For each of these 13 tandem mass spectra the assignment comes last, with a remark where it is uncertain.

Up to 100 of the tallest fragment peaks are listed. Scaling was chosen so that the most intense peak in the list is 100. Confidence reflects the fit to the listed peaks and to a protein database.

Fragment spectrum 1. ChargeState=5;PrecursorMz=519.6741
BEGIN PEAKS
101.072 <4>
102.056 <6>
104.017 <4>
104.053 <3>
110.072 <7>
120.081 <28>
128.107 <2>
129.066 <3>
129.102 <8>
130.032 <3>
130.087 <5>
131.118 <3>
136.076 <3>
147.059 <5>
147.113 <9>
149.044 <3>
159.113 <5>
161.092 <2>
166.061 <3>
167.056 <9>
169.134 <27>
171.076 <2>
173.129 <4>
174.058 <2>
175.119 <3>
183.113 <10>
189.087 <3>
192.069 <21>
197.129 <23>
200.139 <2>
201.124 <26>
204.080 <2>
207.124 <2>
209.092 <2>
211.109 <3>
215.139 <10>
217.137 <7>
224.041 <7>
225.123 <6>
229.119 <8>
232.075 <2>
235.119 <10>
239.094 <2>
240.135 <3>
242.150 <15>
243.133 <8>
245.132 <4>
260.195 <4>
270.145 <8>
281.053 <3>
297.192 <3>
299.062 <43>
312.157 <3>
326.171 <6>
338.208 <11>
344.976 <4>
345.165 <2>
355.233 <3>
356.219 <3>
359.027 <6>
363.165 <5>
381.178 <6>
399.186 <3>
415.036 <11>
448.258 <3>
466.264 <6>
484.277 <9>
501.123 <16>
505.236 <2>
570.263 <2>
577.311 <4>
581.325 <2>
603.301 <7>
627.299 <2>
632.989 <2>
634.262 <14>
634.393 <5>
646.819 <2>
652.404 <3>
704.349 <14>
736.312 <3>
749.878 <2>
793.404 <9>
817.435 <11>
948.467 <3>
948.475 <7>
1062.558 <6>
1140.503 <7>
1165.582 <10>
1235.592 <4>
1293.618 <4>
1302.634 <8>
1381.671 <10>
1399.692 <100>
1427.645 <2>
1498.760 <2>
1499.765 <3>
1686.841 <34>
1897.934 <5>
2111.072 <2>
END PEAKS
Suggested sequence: EIIQPVEVTSVPHSHQHVEGMIK - 0.99
Modifications: none
Intensity explained: 40%
Observed mass: 2593.334 Da
Peak assignments: {"101.072": "imm(Q)", "102.056": "a1", "104.053": "imm(M)", "110.072": "imm(H)", "129.102": "y1-H2O", "130.087": "y1-NH3", "147.113": "y1", "215.139": "a2", "225.123": "b2-H2O", "243.133": "b2", "260.195": "y2", "326.171": "int. PVE", "338.208": "b3-H2O", "355.233": "int. IIQ", "356.219": "b3", "448.258": "y4", "466.264": "b4-H2O", "484.277": "b4", "577.311": "y5", "581.325": "b5", "704.349": "y19^3", "749.878": "y13^2", "793.404": "y14^2", "1165.582": "y10", "1302.634": "y11", "1381.671": "y12-H2O", "1399.692": "y12", "1498.760": "y13", "1499.765": "b14-NH3", "1686.841": "y15", "1897.934": "y17-NH3", "2111.072": "y19"}

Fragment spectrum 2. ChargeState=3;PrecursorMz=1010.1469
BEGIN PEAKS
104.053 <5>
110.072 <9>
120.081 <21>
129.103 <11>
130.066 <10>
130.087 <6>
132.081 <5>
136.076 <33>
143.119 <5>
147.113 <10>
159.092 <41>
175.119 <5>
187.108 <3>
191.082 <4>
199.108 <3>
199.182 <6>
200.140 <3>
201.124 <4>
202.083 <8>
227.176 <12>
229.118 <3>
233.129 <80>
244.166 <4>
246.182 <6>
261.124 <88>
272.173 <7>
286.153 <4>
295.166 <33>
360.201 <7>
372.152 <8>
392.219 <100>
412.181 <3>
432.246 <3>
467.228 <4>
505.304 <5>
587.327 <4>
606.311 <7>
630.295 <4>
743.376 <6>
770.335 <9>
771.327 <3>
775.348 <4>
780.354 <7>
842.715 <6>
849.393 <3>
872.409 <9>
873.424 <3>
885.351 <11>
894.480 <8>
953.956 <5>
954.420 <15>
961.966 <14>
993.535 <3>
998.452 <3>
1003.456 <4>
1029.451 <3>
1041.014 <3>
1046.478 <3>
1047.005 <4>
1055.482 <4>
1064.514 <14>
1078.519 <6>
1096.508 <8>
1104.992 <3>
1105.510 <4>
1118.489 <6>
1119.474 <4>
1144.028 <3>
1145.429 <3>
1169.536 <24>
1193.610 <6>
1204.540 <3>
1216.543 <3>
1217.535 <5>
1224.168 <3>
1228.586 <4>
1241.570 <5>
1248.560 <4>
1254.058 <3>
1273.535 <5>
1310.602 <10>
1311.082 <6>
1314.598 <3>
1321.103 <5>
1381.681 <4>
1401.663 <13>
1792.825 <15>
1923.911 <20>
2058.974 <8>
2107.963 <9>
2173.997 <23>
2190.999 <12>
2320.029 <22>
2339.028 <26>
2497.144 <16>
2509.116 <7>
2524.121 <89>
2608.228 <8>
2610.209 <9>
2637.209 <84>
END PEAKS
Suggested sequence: REHMTDDMEKPTHAIDSLTEWIPYI - 0.99
Modifications: none
Intensity explained: 60%
Observed mass: 3027.419 Da
Peak assignments: {"104.053": "imm(M)", "110.072": "imm(H)", "136.076": "imm(Y)", "159.092": "imm(W)", "199.108": "int. PT", "201.124": "int. SL", "229.118": "int. ID", "233.129": "int. PY-CO", "261.124": "int. PY", "286.153": "b2", "295.166": "y2", "392.219": "y3", "505.304": "y4", "770.335": "b6", "885.351": "b7", "954.420": "b16^2", "1096.508": "b19-NH3^2", "1104.992": "b19^2", "1145.429": "b9", "1169.536": "b20^2", "1254.058": "b21-NH3^2", "1273.535": "b10", "1310.602": "b22-NH3^2", "1792.825": "b15", "2107.963": "b18", "2190.999": "b19-H2O", "2320.029": "b20-H2O", "2524.121": "b21", "2637.209": "b22"}

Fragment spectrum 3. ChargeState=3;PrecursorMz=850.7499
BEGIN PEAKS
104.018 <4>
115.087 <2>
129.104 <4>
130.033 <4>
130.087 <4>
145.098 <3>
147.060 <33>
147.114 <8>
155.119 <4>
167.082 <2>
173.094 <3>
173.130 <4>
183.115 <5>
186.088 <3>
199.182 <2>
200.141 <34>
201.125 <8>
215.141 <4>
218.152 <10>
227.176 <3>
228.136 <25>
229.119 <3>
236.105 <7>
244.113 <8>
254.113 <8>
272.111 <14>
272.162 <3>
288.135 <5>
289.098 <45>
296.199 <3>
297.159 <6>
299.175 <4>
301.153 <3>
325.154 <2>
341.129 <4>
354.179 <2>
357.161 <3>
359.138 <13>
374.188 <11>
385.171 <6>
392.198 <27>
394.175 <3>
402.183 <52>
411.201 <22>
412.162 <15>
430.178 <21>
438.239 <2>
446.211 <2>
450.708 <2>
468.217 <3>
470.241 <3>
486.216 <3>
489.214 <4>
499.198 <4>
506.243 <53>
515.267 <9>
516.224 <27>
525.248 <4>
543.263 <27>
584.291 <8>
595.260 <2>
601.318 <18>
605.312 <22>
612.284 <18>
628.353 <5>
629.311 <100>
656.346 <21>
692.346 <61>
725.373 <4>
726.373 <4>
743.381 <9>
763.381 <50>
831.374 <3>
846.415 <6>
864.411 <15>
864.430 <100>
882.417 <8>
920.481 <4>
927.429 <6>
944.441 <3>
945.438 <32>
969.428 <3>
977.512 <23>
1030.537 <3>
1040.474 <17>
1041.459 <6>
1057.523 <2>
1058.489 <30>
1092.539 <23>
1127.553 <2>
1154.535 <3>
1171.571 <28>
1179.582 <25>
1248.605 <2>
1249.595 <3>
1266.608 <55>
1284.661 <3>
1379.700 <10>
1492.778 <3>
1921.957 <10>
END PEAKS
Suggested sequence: NLC[+71.0371]NIPC[+71.0371]SALLSSDITASVNC[+71.0371]AK - 0.90
Observed mass: 2549.228 Da
Peak assignments: {"129.104": "y1-H2O", "130.087": "y1-NH3", "145.098": "int. TA-CO", "147.114": "y1", "173.094": "int. TA", "199.182": "int. LL-CO", "200.141": "a2", "201.125": "y2-NH3", "215.141": "int. IT", "218.152": "y2", "227.176": "int. LL", "228.136": "b2", "229.119": "int. DI", "244.113": "int. PC[+71.0371]-CO", "272.111": "int. PC[+71.0371]", "272.162": "int. SAL", "289.098": "int. C[+71.0371]N", "301.153": "int. SVN", "341.129": "int. PC[+71.0371]S-H2O", "359.138": "int. PC[+71.0371]S", "374.188": "a3", "392.198": "y3", "402.183": "b3", "430.178": "int. PC[+71.0371]SA", "446.211": "int. C[+71.0371]SAL", "489.214": "y4-NH3", "499.198": "b4-NH3", "506.243": "y4", "515.267": "int. LC[+71.0371]NI", "516.224": "b4", "543.263": "int. PC[+71.0371]SAL", "601.318": "a5", "605.312": "y5", "612.284": "b5-NH3", "629.311": "b5", "656.346": "int. PC[+71.0371]SALL", "692.346": "y6", "726.373": "b6", "763.381": "y7", "846.415": "y8-H2O", "864.430": "y8", "969.428": "b8-H2O", "977.512": "y9", "1040.474": "b9-H2O", "1041.459": "b9-NH3", "1058.489": "b9", "1092.539": "y10", "1154.535": "b10-NH3", "1171.571": "b10", "1179.582": "y11", "1248.605": "y12-H2O", "1249.595": "y12-NH3", "1266.608": "y12", "1284.661": "b11", "1379.700": "y13", "1492.778": "y14", "1921.957": "y18"}

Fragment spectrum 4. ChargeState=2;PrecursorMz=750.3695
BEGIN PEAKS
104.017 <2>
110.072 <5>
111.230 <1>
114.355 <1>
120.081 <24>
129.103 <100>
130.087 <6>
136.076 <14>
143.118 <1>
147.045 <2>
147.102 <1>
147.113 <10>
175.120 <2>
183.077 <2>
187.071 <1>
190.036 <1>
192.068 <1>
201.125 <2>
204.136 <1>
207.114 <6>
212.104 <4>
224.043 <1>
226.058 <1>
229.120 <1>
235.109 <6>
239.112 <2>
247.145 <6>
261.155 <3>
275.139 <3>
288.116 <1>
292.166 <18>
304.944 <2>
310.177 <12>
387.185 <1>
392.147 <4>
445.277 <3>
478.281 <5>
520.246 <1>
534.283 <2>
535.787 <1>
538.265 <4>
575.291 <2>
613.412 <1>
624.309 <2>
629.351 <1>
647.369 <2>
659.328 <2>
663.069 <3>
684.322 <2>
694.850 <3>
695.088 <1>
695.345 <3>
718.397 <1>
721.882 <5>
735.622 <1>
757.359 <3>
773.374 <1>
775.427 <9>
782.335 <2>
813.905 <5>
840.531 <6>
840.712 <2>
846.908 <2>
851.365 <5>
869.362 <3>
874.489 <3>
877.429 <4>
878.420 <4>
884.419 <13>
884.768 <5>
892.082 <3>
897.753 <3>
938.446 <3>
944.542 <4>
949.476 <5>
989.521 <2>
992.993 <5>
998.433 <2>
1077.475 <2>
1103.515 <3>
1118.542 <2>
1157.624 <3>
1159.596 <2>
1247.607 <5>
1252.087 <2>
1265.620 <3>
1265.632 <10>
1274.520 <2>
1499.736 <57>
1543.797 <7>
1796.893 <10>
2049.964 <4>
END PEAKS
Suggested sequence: AYFEDVGALGC[+71.0371]RK - 0.90
Observed mass: 1498.724 Da
Peak assignments: {"120.081": "imm(F)", "129.103": "y1-H2O", "130.087": "y1-NH3", "136.076": "imm(Y)", "147.113": "y1", "207.114": "a2", "235.109": "b2", "392.147": "int. FED", "534.283": "y4", "624.309": "y11-H2O^2", "647.369": "y5", "718.397": "y6", "775.427": "y7", "782.335": "b7", "874.489": "y8", "989.521": "y9", "1247.607": "y11-H2O", "1265.632": "y11", "1499.736": "precursor"}

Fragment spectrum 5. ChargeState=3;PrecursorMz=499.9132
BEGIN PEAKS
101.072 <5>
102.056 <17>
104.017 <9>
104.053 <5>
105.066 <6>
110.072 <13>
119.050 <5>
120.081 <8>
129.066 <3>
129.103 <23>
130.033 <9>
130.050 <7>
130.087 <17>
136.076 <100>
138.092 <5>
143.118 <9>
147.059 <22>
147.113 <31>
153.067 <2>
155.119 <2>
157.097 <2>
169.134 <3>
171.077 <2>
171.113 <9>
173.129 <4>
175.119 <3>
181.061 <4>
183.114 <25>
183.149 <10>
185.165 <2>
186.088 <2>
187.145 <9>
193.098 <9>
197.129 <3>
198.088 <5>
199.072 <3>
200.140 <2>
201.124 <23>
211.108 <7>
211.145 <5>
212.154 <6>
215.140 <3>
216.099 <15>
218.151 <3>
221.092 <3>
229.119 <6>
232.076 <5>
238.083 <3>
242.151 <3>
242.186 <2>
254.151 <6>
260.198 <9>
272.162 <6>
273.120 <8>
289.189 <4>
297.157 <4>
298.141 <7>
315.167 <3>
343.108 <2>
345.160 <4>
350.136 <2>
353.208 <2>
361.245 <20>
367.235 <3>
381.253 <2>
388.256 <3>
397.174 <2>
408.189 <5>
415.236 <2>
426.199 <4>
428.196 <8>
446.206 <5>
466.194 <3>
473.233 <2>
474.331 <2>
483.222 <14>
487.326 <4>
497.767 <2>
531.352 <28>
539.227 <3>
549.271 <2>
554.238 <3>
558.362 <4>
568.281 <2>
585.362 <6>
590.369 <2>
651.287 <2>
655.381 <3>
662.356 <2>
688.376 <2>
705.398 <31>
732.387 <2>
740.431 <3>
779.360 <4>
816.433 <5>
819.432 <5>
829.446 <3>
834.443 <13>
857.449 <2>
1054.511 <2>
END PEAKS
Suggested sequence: EVSQGYEC[+71.0371]GITIK - 0.90
Observed mass: 1496.718 Da
Peak assignments: {"101.072": "imm(Q)", "102.056": "a1", "129.103": "y1-H2O", "130.087": "y1-NH3", "136.076": "imm(Y)", "143.118": "int. GI-CO", "147.113": "y1", "171.113": "int. GI", "186.088": "int. QG", "187.145": "int. IT-CO", "193.098": "int. GY-CO", "197.129": "int. IT-H2O", "198.088": "int. SQ-H2O", "201.124": "a2", "211.108": "b2-H2O", "215.140": "int. IT", "216.099": "int. SQ", "221.092": "int. GY", "229.119": "b2", "232.076": "int. C[+71.0371]G", "242.186": "y2-H2O", "254.151": "int. GIT-H2O", "260.198": "y2", "272.162": "int. GIT", "273.120": "int. SQG", "297.157": "int. VSQ-H2O", "298.141": "b3-H2O", "315.167": "int. VSQ", "345.160": "int. C[+71.0371]GI", "350.136": "int. GYE", "361.245": "y3", "426.199": "b4-H2O", "446.206": "int. C[+71.0371]GIT", "474.331": "y4", "483.222": "b5-H2O", "531.352": "y5", "688.376": "y6-NH3", "705.398": "y6", "816.433": "y7-H2O", "834.443": "y7"}

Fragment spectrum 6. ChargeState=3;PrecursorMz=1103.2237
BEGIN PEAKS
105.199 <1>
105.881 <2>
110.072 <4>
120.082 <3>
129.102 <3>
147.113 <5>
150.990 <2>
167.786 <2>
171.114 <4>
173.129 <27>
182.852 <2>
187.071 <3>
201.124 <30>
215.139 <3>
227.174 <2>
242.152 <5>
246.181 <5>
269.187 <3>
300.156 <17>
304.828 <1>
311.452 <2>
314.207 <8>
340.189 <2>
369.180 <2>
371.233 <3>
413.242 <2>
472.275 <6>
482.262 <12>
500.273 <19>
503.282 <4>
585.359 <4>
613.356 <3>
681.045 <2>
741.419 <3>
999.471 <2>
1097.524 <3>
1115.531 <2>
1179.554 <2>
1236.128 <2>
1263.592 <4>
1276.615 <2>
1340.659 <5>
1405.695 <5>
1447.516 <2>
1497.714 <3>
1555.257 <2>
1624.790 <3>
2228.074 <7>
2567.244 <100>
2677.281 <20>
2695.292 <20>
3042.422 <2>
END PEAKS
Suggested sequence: SLLGEIQPLEGSVERGEHIYTGYFEQEVK - 0.90
Modifications: none
Intensity explained: 87%
Observed mass: 3306.649 Da
Peak assignments: {"110.072": "imm(H)", "120.082": "imm(F)", "129.102": "y1-H2O", "147.113": "y1", "171.114": "int. LG", "173.129": "a2", "187.071": "int. GE", "201.124": "b2", "227.174": "int. LL", "242.152": "int. IQ", "246.181": "y2", "300.156": "int. LGE", "314.207": "b3", "340.189": "int. PLE", "371.233": "b4", "413.242": "int. LLGE", "472.275": "a5", "482.262": "b5-H2O", "500.273": "b5", "503.282": "y4", "585.359": "a6", "613.356": "b6", "741.419": "b7", "999.471": "y8", "1263.592": "y10", "1497.714": "y26^2", "1624.790": "y13-H2O", "2228.074": "y19", "2567.244": "y22", "2677.281": "y23-H2O", "2695.292": "y23"}

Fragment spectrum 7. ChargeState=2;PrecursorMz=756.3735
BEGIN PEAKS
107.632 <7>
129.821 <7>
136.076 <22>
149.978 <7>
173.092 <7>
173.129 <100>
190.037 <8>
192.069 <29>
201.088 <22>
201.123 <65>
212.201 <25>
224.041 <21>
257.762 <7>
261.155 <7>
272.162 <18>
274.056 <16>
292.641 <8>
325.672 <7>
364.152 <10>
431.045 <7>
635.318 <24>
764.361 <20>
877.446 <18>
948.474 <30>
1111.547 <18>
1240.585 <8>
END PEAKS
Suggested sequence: SIAEYAIEC[+71.0371]SLNK - 0.90
Observed mass: 1510.732 Da
Peak assignments: {"136.076": "imm(Y)", "173.092": "int. AE-CO", "173.129": "a2", "201.088": "int. AE", "201.123": "b2", "261.155": "y2", "272.162": "b3", "364.152": "int. AEY", "635.318": "y5", "764.361": "y6", "948.474": "y8", "1111.547": "y9", "1240.585": "y10"}

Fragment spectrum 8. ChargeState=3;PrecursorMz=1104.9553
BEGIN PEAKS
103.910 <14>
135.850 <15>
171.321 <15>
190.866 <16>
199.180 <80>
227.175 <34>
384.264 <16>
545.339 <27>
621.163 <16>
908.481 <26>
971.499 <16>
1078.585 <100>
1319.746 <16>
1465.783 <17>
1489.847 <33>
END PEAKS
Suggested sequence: LIGVSSTLSGIRPEIAQTAVQLGLSFEGISLR - 0.60
Observed mass: 3311.844 Da
Peak assignments: {"199.180": "a2", "227.175": "b2", "545.339": "y5", "908.481": "y8", "1078.585": "y10", "1489.847": "y14"}

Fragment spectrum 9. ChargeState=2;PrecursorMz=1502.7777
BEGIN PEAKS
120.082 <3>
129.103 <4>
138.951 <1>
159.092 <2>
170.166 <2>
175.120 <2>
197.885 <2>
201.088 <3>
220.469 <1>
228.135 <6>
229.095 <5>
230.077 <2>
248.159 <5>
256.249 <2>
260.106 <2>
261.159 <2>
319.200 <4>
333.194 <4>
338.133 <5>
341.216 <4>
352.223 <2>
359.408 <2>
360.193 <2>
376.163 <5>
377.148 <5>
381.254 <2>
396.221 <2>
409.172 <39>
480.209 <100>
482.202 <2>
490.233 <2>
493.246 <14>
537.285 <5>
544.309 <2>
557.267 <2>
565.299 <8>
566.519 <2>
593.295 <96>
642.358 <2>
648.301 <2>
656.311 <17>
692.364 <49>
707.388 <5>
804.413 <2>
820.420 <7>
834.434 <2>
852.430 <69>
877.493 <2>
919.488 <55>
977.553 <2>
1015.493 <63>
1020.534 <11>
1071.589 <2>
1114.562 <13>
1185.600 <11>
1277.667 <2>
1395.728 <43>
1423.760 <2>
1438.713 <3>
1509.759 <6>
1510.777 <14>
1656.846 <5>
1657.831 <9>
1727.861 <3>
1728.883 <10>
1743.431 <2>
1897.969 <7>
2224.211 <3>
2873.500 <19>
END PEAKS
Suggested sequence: [-17.0265]-QPEAAIVQVTSGLAFNPLAVYPVYC[+71.0371]ATK - 0.90
Observed mass: 3003.541 Da
Peak assignments: {"120.082": "imm(F)", "129.103": "y1-H2O", "201.088": "int. EA", "228.135": "int. VQ", "248.159": "y2", "319.200": "y3", "338.133": "b3", "341.216": "int. IVQ", "360.193": "int. VYP", "396.221": "int. NPLA", "409.172": "b4", "480.209": "b5", "493.246": "y4", "565.299": "a6", "593.295": "b6", "656.311": "y5", "692.364": "b7", "820.420": "b8", "852.430": "y7", "919.488": "b9", "1015.493": "y8", "1020.534": "b10", "1114.562": "y9", "1185.600": "y10", "1277.667": "b13", "1395.728": "y12", "1509.759": "y13", "1656.846": "y14", "1727.861": "y15", "1897.969": "y17"}

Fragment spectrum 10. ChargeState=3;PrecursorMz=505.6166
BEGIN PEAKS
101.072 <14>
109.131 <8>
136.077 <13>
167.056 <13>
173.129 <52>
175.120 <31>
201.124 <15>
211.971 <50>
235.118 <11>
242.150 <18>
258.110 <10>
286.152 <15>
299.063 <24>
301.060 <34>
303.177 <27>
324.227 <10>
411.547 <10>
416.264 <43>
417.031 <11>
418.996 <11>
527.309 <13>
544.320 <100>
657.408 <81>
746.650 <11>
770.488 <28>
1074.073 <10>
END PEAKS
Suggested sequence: SLQEC[+71.0371]ILLQLQR - 0.90
Observed mass: 1513.828 Da
Peak assignments: {"101.072": "imm(Q)", "173.129": "a2", "175.120": "y1", "201.124": "b2", "242.150": "int. LQ", "258.110": "int. QE", "286.152": "y2-NH3", "303.177": "y2", "416.264": "y3", "544.320": "y4", "657.408": "y5", "770.488": "y6"}

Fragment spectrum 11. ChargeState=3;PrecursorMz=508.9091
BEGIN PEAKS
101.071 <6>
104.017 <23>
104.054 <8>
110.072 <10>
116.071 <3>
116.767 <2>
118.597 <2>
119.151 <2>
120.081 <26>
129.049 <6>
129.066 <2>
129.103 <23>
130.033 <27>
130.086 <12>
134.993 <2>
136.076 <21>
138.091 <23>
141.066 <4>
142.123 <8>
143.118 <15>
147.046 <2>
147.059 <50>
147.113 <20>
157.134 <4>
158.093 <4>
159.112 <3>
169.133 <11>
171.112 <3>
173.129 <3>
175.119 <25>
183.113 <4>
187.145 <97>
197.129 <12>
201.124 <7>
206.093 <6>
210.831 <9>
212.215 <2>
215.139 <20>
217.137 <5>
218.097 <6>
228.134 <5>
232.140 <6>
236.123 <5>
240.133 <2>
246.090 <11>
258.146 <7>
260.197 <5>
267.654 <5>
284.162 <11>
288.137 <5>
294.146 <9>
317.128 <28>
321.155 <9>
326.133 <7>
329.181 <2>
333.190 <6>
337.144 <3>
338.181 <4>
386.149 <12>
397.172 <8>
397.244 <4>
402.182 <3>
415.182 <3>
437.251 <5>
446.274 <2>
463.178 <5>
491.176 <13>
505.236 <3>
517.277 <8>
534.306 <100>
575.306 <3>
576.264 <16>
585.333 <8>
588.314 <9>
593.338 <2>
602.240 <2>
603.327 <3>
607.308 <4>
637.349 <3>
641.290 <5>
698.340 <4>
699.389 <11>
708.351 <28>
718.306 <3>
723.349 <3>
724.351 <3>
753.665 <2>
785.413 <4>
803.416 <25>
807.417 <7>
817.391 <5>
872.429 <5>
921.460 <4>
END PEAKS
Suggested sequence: C[+71.0371]AAC[+71.0371]INVC[+71.0371]PVYR - 0.90
Observed mass: 1523.705 Da
Peak assignments: {"136.076": "imm(Y)", "147.059": "a1", "158.093": "y1-NH3", "175.119": "y1", "218.097": "a2", "246.090": "b2", "267.654": "y4^2", "317.128": "b3", "321.155": "y2-NH3", "338.181": "y2", "402.182": "int. C[+71.0371]IN", "437.251": "y3", "463.178": "a4", "491.176": "b4", "517.277": "y4-NH3", "534.306": "y4", "708.351": "y5", "718.306": "b6", "807.417": "y6", "921.460": "y7"}

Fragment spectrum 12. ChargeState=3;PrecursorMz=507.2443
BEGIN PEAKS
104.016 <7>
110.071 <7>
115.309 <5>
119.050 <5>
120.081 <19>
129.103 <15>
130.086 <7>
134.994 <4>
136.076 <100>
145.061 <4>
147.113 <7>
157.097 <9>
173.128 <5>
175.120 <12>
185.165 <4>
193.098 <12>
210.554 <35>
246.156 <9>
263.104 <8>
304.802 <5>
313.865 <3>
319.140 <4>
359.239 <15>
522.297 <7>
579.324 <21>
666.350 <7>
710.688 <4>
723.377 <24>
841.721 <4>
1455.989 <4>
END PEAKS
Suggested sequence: VGSFDAGYGSGYLAR - 0.99
Modifications: none
Intensity explained: 67%
Observed mass: 1518.711 Da
Peak assignments: {"120.081": "imm(F)", "129.103": "a2", "136.076": "imm(Y)", "145.061": "int. GS", "157.097": "b2", "175.120": "y1", "246.156": "y2", "263.104": "int. FD", "359.239": "y3", "522.297": "y4", "579.324": "y5", "666.350": "y6", "723.377": "y7"}

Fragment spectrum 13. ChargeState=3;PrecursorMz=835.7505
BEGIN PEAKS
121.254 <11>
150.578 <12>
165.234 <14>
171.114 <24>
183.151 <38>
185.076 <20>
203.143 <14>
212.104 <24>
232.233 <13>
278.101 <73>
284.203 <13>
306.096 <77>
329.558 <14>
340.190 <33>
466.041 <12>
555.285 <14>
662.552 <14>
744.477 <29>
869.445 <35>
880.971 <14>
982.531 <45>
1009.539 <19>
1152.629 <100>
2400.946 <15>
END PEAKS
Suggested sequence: MC[+71.0371]PIETPEGPNIGLINSLSSYAK - 0.60
Observed mass: 2504.230 Da
Peak assignments: {"171.114": "int. IG", "212.104": "int. PN", "278.101": "a2", "306.096": "b2", "340.190": "int. PIE", "555.285": "y5", "869.445": "y8", "982.531": "y9", "1152.629": "y11"}

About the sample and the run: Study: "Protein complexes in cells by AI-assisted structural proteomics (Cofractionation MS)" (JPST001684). This one is from Bacillus subtilis subsp. subtilis str. 168. Digestion protease: trypsin. Mass spectrometer used: Q Exactive.